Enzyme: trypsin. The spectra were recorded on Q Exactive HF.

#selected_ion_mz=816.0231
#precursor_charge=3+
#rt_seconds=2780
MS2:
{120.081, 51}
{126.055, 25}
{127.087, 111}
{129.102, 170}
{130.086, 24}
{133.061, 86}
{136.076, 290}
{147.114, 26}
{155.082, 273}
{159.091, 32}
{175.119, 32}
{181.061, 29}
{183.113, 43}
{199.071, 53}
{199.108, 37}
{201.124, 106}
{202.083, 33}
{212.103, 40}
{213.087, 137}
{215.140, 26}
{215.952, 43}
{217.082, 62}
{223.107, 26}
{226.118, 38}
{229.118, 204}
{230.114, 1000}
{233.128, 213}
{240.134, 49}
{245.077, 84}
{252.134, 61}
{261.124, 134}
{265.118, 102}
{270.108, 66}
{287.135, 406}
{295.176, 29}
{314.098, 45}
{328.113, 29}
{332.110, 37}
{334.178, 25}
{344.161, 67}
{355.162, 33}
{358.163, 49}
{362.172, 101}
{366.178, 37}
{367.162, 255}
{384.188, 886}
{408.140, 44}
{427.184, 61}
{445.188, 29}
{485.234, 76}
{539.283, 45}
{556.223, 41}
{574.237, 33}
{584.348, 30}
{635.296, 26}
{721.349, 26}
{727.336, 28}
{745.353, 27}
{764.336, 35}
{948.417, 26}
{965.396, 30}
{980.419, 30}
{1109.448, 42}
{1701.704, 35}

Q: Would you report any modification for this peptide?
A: No, none.

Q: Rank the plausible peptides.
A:
#1 LDESEYDEKVEYSNPYTPGPN (99%)

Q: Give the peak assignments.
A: 133.061 -> y1, 230.114 -> y2, 287.135 -> y3, 384.188 -> y4, 485.234 -> y5, 745.353 -> y7, 229.118 -> b2, 358.163 -> b3, 445.188 -> b4, 574.237 -> b5, 1701.704 -> b14, 212.103 -> y2-H2O, 213.087 -> y2-NH3, 270.108 -> y3-NH3, 366.178 -> y4-H2O, 367.162 -> y4-NH3, 727.336 -> y7-H2O, 427.184 -> b4-H2O, 556.223 -> b5-H2O, 201.124 -> a2, 127.087 -> int. PG-CO, 155.082 -> int. PG, 199.071 -> int. ES-H2O, 199.108 -> int. TP, 202.083 -> int. SN, 217.082 -> int. ES, 233.128 -> int. PY-CO, 245.077 -> int. DE, 252.134 -> int. PGP, 261.124 -> int. PY, 265.118 -> int. YT, 314.098 -> int. DES-H2O, 332.110 -> int. DES, 344.161 -> int. PYT-H2O, 362.172 -> int. PYT, 408.140 -> int. EYD, 136.076 -> imm Y

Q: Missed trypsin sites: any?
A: missed=1; after K9.

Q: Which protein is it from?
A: Conidial surface nicotinamide adenine dinucleotide glycohydrolase nadA (nadA, Q4WL81, Aspergillus fumigatus), residues 213 to 233.

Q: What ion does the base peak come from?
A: At m/z 230.114 the ion is y2, which denotes the last 2 residues (PN), charge 1+.